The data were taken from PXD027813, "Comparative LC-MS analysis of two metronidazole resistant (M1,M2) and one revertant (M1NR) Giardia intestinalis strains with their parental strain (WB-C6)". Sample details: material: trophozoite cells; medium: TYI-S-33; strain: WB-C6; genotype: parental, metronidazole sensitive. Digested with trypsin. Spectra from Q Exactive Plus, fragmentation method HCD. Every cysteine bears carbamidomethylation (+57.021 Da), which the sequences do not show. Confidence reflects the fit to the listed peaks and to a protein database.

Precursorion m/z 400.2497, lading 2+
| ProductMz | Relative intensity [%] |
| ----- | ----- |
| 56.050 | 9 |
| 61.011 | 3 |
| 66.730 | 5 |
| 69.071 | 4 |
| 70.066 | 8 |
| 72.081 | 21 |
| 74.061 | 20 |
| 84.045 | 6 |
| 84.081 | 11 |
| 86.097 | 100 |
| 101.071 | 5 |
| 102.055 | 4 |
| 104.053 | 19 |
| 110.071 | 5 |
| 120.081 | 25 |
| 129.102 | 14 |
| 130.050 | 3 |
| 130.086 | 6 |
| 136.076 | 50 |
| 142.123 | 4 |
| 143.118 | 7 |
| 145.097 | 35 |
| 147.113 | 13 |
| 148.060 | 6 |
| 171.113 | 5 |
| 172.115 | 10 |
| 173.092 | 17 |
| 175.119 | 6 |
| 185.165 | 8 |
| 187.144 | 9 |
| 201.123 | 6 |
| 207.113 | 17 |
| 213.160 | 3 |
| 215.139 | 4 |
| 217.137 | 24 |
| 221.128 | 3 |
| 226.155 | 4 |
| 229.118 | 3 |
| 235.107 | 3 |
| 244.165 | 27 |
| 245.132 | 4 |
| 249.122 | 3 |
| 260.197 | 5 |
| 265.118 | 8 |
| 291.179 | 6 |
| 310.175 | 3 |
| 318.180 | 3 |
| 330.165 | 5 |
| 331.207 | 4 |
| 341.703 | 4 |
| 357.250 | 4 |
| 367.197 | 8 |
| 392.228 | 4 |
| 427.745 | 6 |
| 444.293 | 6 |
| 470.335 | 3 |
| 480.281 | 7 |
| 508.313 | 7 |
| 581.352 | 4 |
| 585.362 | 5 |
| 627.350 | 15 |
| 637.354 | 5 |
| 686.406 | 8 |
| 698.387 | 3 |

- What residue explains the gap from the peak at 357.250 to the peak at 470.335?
  The residue matching the gap of 113.085 is leucine or isoleucine (L/I), residue mass 113.084.

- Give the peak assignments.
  [(70.066, "Imm-P"), (74.061, "Imm-T"), (84.081, "Imm-K-NH3"), (86.097, "Imm-L/I"), (129.102, "y1-H2O"), (130.086, "y1-NH3"), (147.113, "y1"), (187.144, "a2"), (215.139, "b2"), (226.155, "y2-H2O"), (244.165, "y2"), (330.165, "b3"), (357.250, "y3"), (470.335, "y4"), (585.362, "y5"), (686.406, "y6")]

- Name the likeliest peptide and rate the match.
  ITDILPK - 99%

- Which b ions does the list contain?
  b2 and b3.